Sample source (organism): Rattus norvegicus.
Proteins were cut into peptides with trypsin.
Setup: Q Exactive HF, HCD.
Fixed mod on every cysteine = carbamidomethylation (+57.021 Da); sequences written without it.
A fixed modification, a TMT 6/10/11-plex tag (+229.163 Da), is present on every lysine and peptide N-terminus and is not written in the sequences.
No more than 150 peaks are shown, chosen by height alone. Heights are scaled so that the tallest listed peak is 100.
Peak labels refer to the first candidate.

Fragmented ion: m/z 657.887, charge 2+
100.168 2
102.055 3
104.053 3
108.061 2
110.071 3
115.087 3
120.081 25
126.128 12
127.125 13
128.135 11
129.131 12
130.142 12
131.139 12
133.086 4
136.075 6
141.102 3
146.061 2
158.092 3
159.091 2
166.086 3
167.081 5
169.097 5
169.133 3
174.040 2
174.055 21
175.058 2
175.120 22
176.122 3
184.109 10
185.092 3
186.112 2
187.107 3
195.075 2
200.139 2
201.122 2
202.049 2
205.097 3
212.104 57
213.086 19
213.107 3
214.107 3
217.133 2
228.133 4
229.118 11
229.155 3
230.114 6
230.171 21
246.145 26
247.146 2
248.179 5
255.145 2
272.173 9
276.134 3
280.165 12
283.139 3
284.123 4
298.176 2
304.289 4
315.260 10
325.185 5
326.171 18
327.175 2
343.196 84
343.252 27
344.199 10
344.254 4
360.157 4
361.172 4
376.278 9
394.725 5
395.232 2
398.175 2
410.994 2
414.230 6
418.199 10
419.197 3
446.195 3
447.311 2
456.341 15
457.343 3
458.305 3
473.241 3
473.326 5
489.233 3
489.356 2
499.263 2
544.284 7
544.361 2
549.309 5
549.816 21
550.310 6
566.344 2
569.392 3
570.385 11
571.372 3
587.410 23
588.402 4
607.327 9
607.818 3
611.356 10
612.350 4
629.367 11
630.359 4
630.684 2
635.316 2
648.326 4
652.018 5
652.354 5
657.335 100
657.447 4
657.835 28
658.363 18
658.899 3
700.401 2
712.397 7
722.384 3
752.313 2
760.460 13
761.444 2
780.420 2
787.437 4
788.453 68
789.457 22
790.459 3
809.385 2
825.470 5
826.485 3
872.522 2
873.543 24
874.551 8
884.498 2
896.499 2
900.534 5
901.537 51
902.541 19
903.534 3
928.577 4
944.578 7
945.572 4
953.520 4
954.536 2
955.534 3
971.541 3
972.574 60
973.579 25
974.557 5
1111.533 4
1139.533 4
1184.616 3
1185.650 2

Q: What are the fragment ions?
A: 246.15 = y2 +NL; 343.20 = y3 +P; 414.23 = y4 +A; 343.25 = b1 +I; 456.34 = b2 +L; 570.39 = b3 +N; 788.45 = b4 +W(diox); 901.54 = b5 +I; 972.57 = b6 +A; 228.13 = y2-H2O; 229.12 = y2-NH3; 325.19 = y3-H2O; 326.17 = y3-NH3; 884.50 = b5-NH3; 955.53 = b6-NH3; 315.26 = a1; 760.46 = a4; 873.54 = a5; 944.58 = a6; 141.10 = int(AP-CO); 169.10 = int(AP); 184.11 = int(PN-CO); 212.10 = int(PN); 283.14 = int(APN); 159.09 = immonium W; 230.17 = intact tag; 126.13 = reporter; 127.13 = reporter; 128.14 = reporter; 129.13 = reporter; 130.14 = reporter; 131.14 = reporter; 213.11 = int(PN) 13C; 247.15 = y2 13C; 327.18 = y3-NH3 13C; 344.20 = y3 13C; 344.25 = b1 13C; 457.34 = b2 13C; 789.46 = b4 13C; 790.46 = b4 13C2; 874.55 = a5 13C; 902.54 = b5 13C; 973.58 = b6 13C

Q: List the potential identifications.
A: ILNW(diox)IAPNL 0.90